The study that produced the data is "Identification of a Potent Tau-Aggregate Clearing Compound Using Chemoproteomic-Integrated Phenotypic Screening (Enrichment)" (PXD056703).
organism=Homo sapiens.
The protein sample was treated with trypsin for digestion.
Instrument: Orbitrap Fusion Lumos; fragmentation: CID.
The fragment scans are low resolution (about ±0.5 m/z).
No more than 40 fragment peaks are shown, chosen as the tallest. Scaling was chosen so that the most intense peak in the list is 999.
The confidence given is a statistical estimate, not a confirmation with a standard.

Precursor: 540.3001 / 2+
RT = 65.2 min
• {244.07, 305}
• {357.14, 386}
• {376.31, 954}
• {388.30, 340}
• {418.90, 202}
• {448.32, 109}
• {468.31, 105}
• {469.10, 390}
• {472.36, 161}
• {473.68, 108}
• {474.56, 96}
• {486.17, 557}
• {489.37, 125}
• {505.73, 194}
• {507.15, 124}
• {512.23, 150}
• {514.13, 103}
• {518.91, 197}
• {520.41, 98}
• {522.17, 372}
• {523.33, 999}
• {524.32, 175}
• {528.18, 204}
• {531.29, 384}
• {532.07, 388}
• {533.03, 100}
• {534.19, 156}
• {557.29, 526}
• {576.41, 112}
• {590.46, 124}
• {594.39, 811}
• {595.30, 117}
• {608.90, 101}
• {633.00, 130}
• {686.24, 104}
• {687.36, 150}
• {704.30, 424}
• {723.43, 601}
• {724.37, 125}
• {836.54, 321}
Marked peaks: 376.31 is y_1, 523.33 is y_2, 594.39 is y_3, 723.43 is y_4, 836.54 is y_5, 418.90 is y_5²⁺, 244.07 is b_2, 357.14 is b_3, 486.17 is b_4, 557.29 is b_5, 704.30 is b_6, 576.41 is y_3-H2O, 686.24 is b_6-H2O, 687.36 is b_6-NH3, 531.29 is precursor-H2O²⁺, 524.32 is y_2 iso1, 595.30 is y_3 iso1, 724.37 is y_4 iso1
Best candidate: NELEAFK[+229.1629]
Confidence in the match: high, 99%
PTMs: a TMT 6/10/11-plex tag on K7
Theoretical neutral mass: 1078.5862 Da
Share of listed intensity explained: 65%
Protein: Hsp90 co-chaperone Cdc37-like 1 (CDC37L1, Q7L3B6)
Protein positions: 261-267
Protein's organism: Homo sapiens